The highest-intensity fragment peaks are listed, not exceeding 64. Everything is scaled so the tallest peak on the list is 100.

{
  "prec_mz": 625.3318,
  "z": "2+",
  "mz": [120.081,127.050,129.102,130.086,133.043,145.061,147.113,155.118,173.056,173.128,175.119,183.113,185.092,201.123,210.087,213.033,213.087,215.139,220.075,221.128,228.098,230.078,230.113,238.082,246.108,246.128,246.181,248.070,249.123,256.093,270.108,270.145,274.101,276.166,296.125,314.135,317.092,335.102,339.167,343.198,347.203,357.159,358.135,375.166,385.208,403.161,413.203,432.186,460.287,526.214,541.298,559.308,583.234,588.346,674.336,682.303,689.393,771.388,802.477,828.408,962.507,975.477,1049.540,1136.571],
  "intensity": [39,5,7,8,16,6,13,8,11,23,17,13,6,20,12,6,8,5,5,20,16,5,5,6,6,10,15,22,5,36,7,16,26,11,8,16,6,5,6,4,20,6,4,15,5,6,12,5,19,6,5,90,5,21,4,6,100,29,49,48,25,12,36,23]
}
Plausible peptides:
1. LSSC[+57.0215]ITQLATR (firm)
Monoisotopic mass: 1248.6496 Da; Error: -0.5 ppm; Share of listed intensity explained: 43%; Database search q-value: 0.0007; Observed mass: 1248.649 Da; Residues whose order the peaks leave open: none
Interpreted peaks:
175.12: y1+
276.17: y2+
347.20: y3+
460.29: y4+
588.35: y5+
689.39: y6+
802.48: y7+
962.51: y8+
1049.54: y9+
1136.57: y10+
201.12: b2+
183.11: b2-H2O+
270.15: b3-H2O+
173.13: a2+
317.09: internal SSC[+57.0215]-H2O
335.10: internal SSC[+57.0215]
343.20: internal ITQ
357.16: internal C[+57.0215]IT-H2O
375.17: internal C[+57.0215]IT
133.04: C(cam) immonium

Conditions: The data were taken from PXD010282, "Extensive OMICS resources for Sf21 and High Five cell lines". Species listed for the study: Spodoptera frugiperda and Trichoplusia ni. Sample details: strain: Sf21; material: cells; extract: tryptic peptides, high pH reversed-phase prefractionated; method: MaxQuant Andromeda peak list, HCD FTMS. Proteins were cut into peptides with trypsin. Charge deconvolution was applied to those fragments whose charge was readable.